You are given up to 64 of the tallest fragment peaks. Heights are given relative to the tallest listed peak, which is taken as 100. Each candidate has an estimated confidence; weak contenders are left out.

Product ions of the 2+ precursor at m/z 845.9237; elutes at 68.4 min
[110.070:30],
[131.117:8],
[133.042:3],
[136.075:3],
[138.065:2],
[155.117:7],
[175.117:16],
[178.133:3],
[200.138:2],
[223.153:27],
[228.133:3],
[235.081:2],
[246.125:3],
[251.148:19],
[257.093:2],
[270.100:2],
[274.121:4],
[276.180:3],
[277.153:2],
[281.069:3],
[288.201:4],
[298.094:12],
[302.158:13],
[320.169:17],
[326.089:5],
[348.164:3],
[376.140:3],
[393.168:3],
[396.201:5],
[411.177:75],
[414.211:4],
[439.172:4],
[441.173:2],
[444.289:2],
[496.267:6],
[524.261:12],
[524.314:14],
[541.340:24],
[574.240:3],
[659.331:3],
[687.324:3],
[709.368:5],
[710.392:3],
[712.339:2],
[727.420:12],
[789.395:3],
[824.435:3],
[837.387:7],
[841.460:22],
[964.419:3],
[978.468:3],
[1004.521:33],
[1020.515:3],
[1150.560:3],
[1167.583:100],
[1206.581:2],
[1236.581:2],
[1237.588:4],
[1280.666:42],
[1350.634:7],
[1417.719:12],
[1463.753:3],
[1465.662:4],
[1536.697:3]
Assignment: LC[Carbamidomethyl]HIYYNWPGVIR
Confidence: 90%
PTMs: carbamidomethylation on C2 | Elemental formula: C80H115N21O18S | Calculated mass: 1689.8450 Da | Mass error: -7.2 ppm | Protein's organism: Homo sapiens | Measured neutral mass: 1689.833 Da
Annotation:
[110.070:30] <immonium H>,
[131.117:8] <n/a>,
[133.042:3] <immonium C(cam)>,
[136.075:3] <immonium Y>,
[138.065:2] <n/a>,
[155.117:7] <n/a>,
[175.117:16] <y1>,
[178.133:3] <n/a>,
[200.138:2] <n/a>,
[223.153:27] <HI-CO internal>,
[228.133:3] <n/a>,
[235.081:2] <n/a>,
[246.125:3] <a2>,
[251.148:19] <HI internal>,
[257.093:2] <n/a>,
[270.100:2] <C[Carbamidomethyl]H-CO internal>,
[274.121:4] <b2>,
[276.180:3] <n/a>,
[277.153:2] <IY internal>,
[281.069:3] <n/a>,
[288.201:4] <y2>,
[298.094:12] <C[Carbamidomethyl]H internal>,
[302.158:13] <n/a>,
[320.169:17] <n/a>,
[326.089:5] <n/a>,
[348.164:3] <n/a>,
[376.140:3] <n/a>,
[393.168:3] <b3-H2O>,
[396.201:5] <n/a>,
[411.177:75] <b3>,
[414.211:4] <HIY internal>,
[439.172:4] <n/a>,
[441.173:2] <YYN internal>,
[444.289:2] <y4>,
[496.267:6] <a4>,
[524.261:12] <b4>,
[524.314:14] <y5-NH3>,
[541.340:24] <y5>,
[574.240:3] <C[Carbamidomethyl]HIY internal>,
[659.331:3] <a5>,
[687.324:3] <b5>,
[709.368:5] <y11²⁺>,
[710.392:3] <y6-NH3>,
[712.339:2] <n/a>,
[727.420:12] <y6>,
[789.395:3] <n/a>,
[824.435:3] <y7-NH3>,
[837.387:7] <n/a>,
[841.460:22] <y7>,
[964.419:3] <b7>,
[978.468:3] <n/a>,
[1004.521:33] <y8>,
[1020.515:3] <n/a>,
[1150.560:3] <y9-NH3>,
[1167.583:100] <y9>,
[1206.581:2] <n/a>,
[1236.581:2] <n/a>,
[1237.588:4] <n/a>,
[1280.666:42] <y10>,
[1350.634:7] <n/a>,
[1417.719:12] <y11>,
[1463.753:3] <n/a>,
[1465.662:4] <n/a>,
[1536.697:3] <n/a>

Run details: Taxon: Homo sapiens. Conditions of this sample: clinical group: histologically normal; time: adult; material: ovary; extract: SDS-PAGE gel protein fractionation; method: gel fractionation, LTQ Orbitrap Elite; fraction: 10. Proteins were cut into peptides with trypsin. The data were collected using HCD fragmentation.